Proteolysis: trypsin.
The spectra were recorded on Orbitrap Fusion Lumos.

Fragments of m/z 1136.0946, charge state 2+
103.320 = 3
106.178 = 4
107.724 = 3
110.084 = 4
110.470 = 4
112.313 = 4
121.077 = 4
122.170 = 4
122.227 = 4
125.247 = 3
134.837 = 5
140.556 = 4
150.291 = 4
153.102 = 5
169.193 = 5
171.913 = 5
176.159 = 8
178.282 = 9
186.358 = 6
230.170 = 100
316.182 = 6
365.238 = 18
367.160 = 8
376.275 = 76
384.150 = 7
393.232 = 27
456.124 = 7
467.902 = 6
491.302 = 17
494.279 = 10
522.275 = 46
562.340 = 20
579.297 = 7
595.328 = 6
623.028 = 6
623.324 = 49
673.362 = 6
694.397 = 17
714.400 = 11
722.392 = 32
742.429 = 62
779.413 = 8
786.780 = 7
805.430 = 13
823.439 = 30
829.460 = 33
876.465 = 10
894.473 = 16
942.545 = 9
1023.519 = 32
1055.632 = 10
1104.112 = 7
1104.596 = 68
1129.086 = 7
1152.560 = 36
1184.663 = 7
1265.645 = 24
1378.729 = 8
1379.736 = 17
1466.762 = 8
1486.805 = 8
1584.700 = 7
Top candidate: [+229.1629]-YETVTAQ[+0.9840]ELLSPM[+15.9949]ADK[+229.1629]
How sure: 0.60
Alternative assignments: [+229.1629]-YETVTAQ[+0.9840]ELLSP[+15.9949]MADK[+229.1629] (prob. 0.35)
Same sequence; the site is what is uncertain.
Peak annotations under the best match:
ion	m/z
y_1	376.28
y_2	491.30
y_3	562.34
b_1	393.23
b_2	522.28
b_3	623.32
b_4	722.39
b_5	823.44
b_6	894.47
b_7	1023.52
b_8	1152.56
b_9	1265.65
b_10	1378.73
y_5-CH4SO	742.43
y_6-CH4SO	829.46
y_7-CH4SO	942.55
y_8-CH4SO	1055.63
y_9-CH4SO	1184.66
b_5-H2O	805.43
b_6-H2O	876.47
a_1	365.24
a_2	494.28
a_3	595.33
a_4	694.40
intact tag	230.17